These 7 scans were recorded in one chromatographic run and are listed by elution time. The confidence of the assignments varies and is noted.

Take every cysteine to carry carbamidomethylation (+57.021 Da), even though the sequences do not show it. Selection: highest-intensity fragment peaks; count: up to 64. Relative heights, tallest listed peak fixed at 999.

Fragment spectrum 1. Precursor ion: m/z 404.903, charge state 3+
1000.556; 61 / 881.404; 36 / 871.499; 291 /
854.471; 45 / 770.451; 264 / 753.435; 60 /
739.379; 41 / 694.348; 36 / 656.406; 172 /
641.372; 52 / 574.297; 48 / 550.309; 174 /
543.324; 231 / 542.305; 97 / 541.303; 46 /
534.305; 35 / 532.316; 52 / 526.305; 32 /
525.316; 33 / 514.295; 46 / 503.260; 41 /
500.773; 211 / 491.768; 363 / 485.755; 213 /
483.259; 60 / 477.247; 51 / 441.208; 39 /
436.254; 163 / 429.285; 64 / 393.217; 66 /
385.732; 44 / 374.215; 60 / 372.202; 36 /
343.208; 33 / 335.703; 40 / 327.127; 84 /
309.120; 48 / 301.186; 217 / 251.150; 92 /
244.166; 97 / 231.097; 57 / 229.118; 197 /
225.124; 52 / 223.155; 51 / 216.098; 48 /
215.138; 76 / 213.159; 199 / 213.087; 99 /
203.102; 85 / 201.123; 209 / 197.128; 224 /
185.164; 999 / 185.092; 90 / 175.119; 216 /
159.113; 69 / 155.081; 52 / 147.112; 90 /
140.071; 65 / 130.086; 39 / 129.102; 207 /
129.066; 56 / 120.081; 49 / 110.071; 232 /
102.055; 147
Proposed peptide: LVETNLNKGPK, probability 99%
Precursor neutral mass: 1211.687 Da
Fragment assignments:
102.06 imm(E)
129.10 y1-H2O
130.09 y1-NH3
147.11 y1
155.08 int(GP)
185.16 a2
201.12 int(VE-CO)
203.10 int(ET-CO)
213.09 int(ET-H2O)
213.16 b2
216.10 int(TN)
229.12 int(VE)
231.10 int(ET)
244.17 y2
301.19 y3
385.73 y7²⁺
429.29 y4
436.25 y8²⁺
491.77 y9-H2O²⁺
500.77 y9²⁺
526.31 y5-NH3
541.30 y10-H2O²⁺
543.32 y5
550.31 y10²⁺
656.41 y6
753.44 y7-NH3
770.45 y7
854.47 y8-NH3
871.50 y8
Probable co-eluting peptide: RSQLGVAEAAGR [z=3] - y1 175.12, y4 374.22, y5 503.26, b5 542.31, y6 574.30, b6 641.37

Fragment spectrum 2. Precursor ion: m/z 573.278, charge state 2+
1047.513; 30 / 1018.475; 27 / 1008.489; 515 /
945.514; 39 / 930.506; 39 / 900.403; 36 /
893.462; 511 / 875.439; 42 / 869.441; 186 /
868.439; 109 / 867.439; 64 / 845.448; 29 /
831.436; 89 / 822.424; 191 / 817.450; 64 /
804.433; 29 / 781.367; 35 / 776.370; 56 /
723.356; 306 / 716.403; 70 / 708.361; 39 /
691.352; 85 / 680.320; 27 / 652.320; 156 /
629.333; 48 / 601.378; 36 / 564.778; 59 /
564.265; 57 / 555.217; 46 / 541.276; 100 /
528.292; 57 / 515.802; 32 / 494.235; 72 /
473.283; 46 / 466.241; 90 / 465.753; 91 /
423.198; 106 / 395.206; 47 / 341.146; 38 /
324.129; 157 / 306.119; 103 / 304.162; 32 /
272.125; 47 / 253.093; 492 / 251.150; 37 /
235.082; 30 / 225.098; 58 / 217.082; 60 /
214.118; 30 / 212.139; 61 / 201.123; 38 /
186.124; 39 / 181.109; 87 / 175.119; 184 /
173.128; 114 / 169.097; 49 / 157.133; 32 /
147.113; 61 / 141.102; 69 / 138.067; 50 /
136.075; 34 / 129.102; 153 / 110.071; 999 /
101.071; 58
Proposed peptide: HDAVAWGYAR, probability 99%
Precursor neutral mass: 1144.541 Da
Fragment assignments:
110.07 imm(H)
136.08 imm(Y)
175.12 y1
225.10 a2
235.08 b2-H2O
253.09 b2
306.12 b3-H2O
324.13 b3
395.21 a4
423.20 b4
466.24 y4
494.24 b5
652.32 y5
680.32 b6
723.36 y6
822.42 y7
893.46 y8
900.40 b8
1008.49 y9

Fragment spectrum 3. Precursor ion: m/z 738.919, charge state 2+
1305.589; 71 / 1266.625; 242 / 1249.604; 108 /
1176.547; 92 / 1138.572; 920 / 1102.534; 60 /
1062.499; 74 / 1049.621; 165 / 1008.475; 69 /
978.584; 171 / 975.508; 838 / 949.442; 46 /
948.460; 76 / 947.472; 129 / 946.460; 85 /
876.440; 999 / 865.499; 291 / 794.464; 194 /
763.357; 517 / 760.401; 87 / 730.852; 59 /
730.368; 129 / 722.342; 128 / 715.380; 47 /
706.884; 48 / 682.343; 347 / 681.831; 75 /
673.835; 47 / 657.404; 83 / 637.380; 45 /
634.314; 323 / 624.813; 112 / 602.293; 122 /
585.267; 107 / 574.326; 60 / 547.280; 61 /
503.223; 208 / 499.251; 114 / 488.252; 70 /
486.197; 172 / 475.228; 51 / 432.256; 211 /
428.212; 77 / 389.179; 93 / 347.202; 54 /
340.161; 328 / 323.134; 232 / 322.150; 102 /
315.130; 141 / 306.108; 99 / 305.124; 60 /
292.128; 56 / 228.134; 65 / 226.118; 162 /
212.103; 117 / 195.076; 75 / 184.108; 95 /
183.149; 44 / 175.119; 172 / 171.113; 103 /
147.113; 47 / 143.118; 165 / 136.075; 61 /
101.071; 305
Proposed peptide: ADQLAIAHAAQIVR, probability 90%
Precursor neutral mass: 1475.823 Da
Fragment assignments:
101.07 imm(Q)
175.12 y1
315.13 b3
428.21 b4
499.25 b5
657.40 y6
794.46 y7
865.50 y8
978.58 y9
1049.62 y10
Probable co-eluting peptide: NPQYVLESDGSLR [z=2] - b2 212.10, b3 340.16, y4 432.26, b4 503.22, y5 547.28, b5 602.29, y6 634.31, b6 715.38, y7 763.36, y8 876.44, y9 975.51, y10 1138.57, y11 1266.63

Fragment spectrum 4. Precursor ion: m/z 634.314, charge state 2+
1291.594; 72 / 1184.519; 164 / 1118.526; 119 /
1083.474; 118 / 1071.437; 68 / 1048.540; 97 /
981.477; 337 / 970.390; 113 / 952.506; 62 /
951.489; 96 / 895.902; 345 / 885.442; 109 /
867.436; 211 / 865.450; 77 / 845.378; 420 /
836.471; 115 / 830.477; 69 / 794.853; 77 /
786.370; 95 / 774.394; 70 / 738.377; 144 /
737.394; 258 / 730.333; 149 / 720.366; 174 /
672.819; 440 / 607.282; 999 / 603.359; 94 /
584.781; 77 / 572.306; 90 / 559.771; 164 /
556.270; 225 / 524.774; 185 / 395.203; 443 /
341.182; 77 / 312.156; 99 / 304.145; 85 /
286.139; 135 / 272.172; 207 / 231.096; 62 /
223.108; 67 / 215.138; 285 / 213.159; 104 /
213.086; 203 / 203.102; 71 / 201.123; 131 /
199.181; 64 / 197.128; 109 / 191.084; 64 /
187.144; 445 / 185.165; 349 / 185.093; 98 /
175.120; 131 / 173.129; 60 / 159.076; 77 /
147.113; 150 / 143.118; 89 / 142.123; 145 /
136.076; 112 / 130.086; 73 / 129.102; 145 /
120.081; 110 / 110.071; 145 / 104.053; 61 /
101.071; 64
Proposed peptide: VGPEVM(ox)DYLTK, probability 90%
Precursor neutral mass: 1266.613 Da
Fragment assignments:
104.05 imm(M)
129.10 a2
130.09 y1-NH3
136.08 imm(Y)
147.11 y1
556.27 y9²⁺
584.78 y10²⁺
786.37 y6
867.44 y7-H2O
885.44 y7
Probable co-eluting peptide: ITTEDPEHNFIPDYGR [z=3] - y1 175.12, b2 215.14, y3 395.20, y5 607.28, y6 720.37, y8 981.48, b10 1184.52

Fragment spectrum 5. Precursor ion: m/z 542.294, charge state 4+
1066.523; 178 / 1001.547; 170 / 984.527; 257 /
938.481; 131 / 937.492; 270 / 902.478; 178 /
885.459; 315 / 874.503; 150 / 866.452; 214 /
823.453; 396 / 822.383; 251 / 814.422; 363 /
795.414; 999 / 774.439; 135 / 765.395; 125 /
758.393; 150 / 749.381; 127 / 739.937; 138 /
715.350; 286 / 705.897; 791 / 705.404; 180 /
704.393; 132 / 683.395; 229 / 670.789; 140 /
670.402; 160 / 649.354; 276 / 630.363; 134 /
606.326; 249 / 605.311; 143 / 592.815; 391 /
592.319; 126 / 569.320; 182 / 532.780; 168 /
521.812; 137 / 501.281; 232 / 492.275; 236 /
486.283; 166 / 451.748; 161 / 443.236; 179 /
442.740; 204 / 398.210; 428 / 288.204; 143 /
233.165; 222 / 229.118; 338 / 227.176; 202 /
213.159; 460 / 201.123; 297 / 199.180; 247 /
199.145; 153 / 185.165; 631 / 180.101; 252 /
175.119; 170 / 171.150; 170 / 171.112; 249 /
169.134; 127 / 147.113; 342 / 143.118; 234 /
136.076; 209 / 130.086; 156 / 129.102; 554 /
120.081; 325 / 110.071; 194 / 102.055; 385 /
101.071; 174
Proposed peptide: QAAPHLNVAVVEAAPEHVWK, probability 90%
Precursor neutral mass: 2165.147 Da
Fragment assignments:
101.07 a1
102.06 imm(E)
110.07 imm(H)
129.10 y1-H2O
130.09 y1-NH3
147.11 y1
398.21 y6²⁺
442.74 b9-H2O²⁺
443.24 b9-NH3²⁺
451.75 b9²⁺
492.28 b10-H2O²⁺
501.28 b10²⁺
569.32 y4
606.33 b12-H2O²⁺
715.35 b7-NH3
795.41 y6
814.42 b8-NH3
866.45 y7
885.46 b9-NH3
902.48 b9
937.49 y8
984.53 b10-NH3
1001.55 b10
1066.52 y9

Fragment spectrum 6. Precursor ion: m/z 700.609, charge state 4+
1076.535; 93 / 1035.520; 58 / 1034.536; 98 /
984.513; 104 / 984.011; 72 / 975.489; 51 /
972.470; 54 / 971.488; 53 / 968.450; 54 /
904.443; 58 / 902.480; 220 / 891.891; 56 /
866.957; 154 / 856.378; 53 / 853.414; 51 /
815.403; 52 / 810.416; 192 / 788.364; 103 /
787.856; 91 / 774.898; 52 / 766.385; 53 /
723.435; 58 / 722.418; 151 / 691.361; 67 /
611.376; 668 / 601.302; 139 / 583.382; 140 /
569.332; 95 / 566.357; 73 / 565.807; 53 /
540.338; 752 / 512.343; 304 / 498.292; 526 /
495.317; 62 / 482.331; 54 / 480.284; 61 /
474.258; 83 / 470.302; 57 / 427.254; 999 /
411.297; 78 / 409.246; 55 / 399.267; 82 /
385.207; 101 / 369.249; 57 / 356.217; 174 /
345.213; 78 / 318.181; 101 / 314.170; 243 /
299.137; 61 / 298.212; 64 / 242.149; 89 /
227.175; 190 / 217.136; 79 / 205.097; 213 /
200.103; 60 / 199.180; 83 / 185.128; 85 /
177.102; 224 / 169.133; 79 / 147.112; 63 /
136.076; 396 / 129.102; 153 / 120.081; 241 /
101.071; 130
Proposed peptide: GFIQSAQTYALAQGHQQFTPEHVLK, probability 90%
Precursor neutral mass: 2798.407 Da
Fragment assignments:
101.07 imm(Q)
120.08 imm(F)
129.10 y1-H2O
136.08 imm(Y)
147.11 y1
177.10 a2
205.10 b2
318.18 b3
722.42 y6
766.39 y13-NH3²⁺
774.90 y13²⁺
810.42 y14²⁺
815.40 b8-H2O
866.96 y15²⁺
902.48 y16²⁺
975.49 y17-NH3²⁺
984.01 y17²⁺
984.51 y17²⁺ isotope
1034.54 y18²⁺

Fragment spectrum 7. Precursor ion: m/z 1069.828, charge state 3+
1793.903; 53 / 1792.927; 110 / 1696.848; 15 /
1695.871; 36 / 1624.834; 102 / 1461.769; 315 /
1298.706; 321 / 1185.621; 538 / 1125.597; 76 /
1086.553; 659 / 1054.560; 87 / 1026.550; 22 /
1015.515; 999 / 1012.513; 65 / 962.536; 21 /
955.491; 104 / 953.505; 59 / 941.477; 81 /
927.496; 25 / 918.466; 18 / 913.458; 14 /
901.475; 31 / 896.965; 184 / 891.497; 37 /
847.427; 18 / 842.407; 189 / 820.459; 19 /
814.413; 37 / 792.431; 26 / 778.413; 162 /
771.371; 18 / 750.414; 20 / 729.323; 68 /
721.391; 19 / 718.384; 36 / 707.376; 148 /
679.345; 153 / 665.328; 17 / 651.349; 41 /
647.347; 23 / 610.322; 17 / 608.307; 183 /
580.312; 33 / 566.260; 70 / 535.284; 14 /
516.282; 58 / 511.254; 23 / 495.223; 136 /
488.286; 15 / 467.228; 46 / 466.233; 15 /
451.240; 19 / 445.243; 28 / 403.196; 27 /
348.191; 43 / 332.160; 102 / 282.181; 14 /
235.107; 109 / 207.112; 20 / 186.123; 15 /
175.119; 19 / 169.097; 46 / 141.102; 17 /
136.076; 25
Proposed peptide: DAETEWAEEELRQYSETAPAPITADASAR, probability 60%
Precursor neutral mass: 3206.462 Da
Fragment assignments:
136.08 imm(Y)
175.12 y1
451.24 y9²⁺
535.28 y11²⁺
901.48 y9
955.49 y10-NH3
Probable co-eluting peptide: YALPAYYIVAPAEASSNLAR [z=2] - b2 235.11, b3 348.19, b4 445.24, b5 516.28, y6 647.35, b6 679.35, y7 718.38, b7 842.41, y8 847.43, y9 918.47, y10 1015.52, b9 1054.56, y11 1086.55, b10 1125.60, y12 1185.62, y13 1298.71, y14 1461.77, y15 1624.83, y16 1695.87, y17 1792.93

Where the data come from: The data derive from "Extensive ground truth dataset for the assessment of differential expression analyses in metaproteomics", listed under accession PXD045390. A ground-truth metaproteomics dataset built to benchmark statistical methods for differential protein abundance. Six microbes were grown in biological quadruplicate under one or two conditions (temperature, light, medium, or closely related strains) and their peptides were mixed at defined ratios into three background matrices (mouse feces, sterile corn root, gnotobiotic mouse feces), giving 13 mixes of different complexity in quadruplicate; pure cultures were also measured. Digestion was done with trypsin. The fragmentation method was HCD, and the measurements were made on Orbitrap Exploris 480.